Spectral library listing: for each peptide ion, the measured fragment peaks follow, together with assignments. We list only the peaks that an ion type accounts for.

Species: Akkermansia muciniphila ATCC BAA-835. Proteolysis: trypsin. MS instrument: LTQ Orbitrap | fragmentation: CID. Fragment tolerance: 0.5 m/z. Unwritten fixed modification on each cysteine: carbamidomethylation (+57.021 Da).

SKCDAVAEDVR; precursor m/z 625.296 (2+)
	216.17, 4 <b2+>
	274.19, 38 <y2+>
	376.20, 4 <b3+>
	491.22, 9 <b4+>
	518.19, 3 <y4+>
	545.15, 4 <b5-NH3+>
	562.19, 5 <b5+>
	589.28, 22 <y5+>
	661.19, 21 <b6+>
	688.35, 14 <y6+>
	732.42, 5 <b7+>
	759.42, 13 <y7+>
	861.27, 7 <b8+>
	874.35, 11 <y8+>
	875.25, 2 <y8+ M+1>
	976.28, 100 <b9+>
	977.42, 12 <b9+ M+1>
	1034.25, 45 <y9+>
	1035.38, 5 <y9+ M+1>
Match probability: 0.99

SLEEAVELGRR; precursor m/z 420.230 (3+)
	172.97, 11 <a2+>
	400.89, 3 <y7++>
	465.38, 9 <y8++>
	520.95, 3 <y9-H2O++>
	529.97, 100 <y9++>
	577.36, 4 <y10-H2O++>
Match probability: 0.90

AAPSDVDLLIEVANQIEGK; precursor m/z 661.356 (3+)
	333.01, 20 <y3+>
	541.18, 57 <b6+>
	550.87, 15 <y10++>
	562.54, 33 <b11++>
	612.14, 43 <b12++>
	688.26, 60 <y6+>
	759.35, 59 <y7+>
	768.63, 29 <b15++>
	769.25, 16 <b8+>
	825.14, 94 <b16++>
	858.34, 14 <y8+>
	920.44, 100 <y17++>
	987.42, 16 <y9+>
Match probability: 0.99